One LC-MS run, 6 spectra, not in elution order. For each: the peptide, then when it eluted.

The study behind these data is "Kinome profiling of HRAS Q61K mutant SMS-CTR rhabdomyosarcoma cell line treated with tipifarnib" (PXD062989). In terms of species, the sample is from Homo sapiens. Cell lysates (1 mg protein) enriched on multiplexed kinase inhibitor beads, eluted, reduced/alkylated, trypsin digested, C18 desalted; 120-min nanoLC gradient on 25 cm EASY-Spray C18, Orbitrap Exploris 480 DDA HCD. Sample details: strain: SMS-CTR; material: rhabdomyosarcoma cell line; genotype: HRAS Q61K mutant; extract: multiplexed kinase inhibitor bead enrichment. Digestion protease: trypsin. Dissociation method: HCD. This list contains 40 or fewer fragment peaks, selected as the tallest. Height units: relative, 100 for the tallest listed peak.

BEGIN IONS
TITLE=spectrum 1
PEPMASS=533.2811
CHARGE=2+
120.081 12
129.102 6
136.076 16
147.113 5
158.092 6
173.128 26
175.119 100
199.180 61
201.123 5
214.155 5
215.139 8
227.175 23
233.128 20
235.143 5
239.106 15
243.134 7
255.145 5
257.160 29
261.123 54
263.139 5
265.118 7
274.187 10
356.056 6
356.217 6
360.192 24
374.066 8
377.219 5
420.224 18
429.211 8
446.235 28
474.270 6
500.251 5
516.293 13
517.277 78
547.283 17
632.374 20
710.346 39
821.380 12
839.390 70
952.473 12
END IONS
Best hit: LLEYTPSSR
Confidence: firm
Alternative assignments: -
Labelled peaks: 136.076 = Y immonium, 158.092 = y1-NH3, 175.119 = y1, 199.180 = a2, 215.139 = int. LE-CO, 227.175 = b2, 243.134 = int. LE, 265.118 = int. YT, 356.217 = b3, 429.211 = y4-NH3, 446.235 = y4, 547.283 = y5, 710.346 = y6, 821.380 = y7-H2O, 839.390 = y7, 952.473 = y8
RT: 28.1 min

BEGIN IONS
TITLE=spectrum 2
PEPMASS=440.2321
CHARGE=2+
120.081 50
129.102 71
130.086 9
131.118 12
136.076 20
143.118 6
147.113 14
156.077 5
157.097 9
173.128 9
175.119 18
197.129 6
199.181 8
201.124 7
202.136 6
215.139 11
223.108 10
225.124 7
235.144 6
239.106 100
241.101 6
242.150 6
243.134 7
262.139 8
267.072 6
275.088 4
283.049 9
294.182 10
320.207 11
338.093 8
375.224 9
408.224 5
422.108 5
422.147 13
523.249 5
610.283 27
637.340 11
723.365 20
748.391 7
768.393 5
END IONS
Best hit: GVLSDNFK
Confidence: firm
Alternative assignments: -
Labelled peaks: 120.081 = F immonium, 129.102 = a2, 130.086 = y1-NH3, 147.113 = y1, 157.097 = b2, 294.182 = y2, 408.224 = y3, 523.249 = y4, 610.283 = y5, 723.365 = y6
RT: 28.9 min

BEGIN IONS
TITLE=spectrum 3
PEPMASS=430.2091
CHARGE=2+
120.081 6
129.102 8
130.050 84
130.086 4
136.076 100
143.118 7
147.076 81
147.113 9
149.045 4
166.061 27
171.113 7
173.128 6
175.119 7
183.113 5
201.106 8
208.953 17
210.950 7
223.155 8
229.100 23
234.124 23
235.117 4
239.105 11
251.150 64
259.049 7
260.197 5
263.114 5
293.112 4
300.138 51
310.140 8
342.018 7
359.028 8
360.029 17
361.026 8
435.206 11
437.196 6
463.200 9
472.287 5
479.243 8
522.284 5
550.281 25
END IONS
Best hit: IHPMAYQ
Confidence: good
Alternative assignments: -
Labelled peaks: 130.050 = y1-NH3, 136.076 = Y immonium, 147.076 = y1, 201.106 = int. PM-CO, 223.155 = a2, 229.100 = int. PM, 235.117 = int. HP, 251.150 = b2, 293.112 = y2-NH3, 300.138 = int. PMA, 310.140 = y2, 437.196 = int. HPMA, 463.200 = int. PMAY, 479.243 = b4, 522.284 = a5, 550.281 = b5
RT: 24.2 min

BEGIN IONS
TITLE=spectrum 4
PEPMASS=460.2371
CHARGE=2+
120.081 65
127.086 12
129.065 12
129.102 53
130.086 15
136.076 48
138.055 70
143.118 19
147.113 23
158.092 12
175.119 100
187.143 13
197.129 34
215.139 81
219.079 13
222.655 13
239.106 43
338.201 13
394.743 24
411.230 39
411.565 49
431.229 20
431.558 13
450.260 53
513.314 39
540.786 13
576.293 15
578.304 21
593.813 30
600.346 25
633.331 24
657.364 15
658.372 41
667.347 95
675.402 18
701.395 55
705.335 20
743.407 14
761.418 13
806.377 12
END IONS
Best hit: LTEIC[Carbamidomethyl]QR
Confidence: good
Alternative assignments: -
Labelled peaks: 158.092 = y1-NH3, 175.119 = y1, 187.143 = a2, 197.129 = b2-H2O, 215.139 = b2, 576.293 = y4, 705.335 = y5, 806.377 = y6
RT: 22.8 min

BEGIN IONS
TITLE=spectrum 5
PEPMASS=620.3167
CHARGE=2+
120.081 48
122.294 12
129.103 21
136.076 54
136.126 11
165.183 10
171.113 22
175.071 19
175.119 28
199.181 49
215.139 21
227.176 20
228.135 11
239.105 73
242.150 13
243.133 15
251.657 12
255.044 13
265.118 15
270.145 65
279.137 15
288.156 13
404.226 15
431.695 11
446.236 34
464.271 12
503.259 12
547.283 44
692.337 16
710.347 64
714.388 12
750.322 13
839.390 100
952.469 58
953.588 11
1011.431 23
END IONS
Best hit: SSLLEYTPSSR
Confidence: firm
Alternative assignments: -
Labelled peaks: 136.076 = Y immonium, 175.071 = b2, 175.119 = y1, 199.181 = int. LL-CO, 215.139 = int. LE-CO, 227.176 = int. LL, 243.133 = int. LE, 265.118 = int. YT, 270.145 = b3-H2O, 288.156 = b3, 446.236 = y4, 547.283 = y5, 692.337 = y6-H2O, 710.347 = y6, 839.390 = y7, 952.469 = y8
RT: 38.9 min

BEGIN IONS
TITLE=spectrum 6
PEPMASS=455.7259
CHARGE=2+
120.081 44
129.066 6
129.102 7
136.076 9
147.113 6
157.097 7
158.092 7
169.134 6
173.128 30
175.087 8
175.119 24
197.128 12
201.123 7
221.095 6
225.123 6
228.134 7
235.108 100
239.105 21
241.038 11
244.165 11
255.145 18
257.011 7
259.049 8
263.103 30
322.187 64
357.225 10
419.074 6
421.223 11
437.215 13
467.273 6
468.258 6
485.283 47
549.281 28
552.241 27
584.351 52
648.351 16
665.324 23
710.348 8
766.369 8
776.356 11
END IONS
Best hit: DFVQVM[Oxidation]R
Confidence: good
Alternative assignments: -
Labelled peaks: 120.081 = F immonium, 158.092 = y1-NH3, 175.119 = y1, 235.108 = a2, 263.103 = b2, 357.225 = y3-CH4SO, 421.223 = y3, 485.283 = y4-CH4SO, 549.281 = y4, 584.351 = y5-CH4SO, 648.351 = y5
RT: 28.0 min